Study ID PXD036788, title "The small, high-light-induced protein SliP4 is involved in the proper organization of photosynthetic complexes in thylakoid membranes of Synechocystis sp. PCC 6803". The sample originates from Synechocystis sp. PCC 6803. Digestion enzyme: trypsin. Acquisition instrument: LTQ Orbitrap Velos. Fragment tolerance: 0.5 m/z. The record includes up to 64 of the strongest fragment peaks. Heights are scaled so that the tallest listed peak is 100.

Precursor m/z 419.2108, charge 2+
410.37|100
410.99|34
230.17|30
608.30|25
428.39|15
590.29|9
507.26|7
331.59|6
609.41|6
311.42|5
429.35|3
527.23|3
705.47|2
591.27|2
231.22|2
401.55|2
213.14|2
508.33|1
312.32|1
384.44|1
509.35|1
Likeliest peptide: FYVPTPN - 0.99
Elemental formula: C41H56N8O11; From protein: NAD(P)H-quinone oxidoreductase subunit O (ndhO, P74771); Organism: Synechocystis sp.; Precursor neutral mass: 836.407 Da
Ions assigned:
y(2) 230.17
b(2) 311.42
y(4) 428.39
y(4) 13C 429.35
b(4) 507.26
b(4) 13C 508.33
y(5) 527.23
b(5)-H2O 590.29
b(5)-H2O 13C 591.27
b(5) 608.30
b(5) 13C 609.41
b(6) 705.47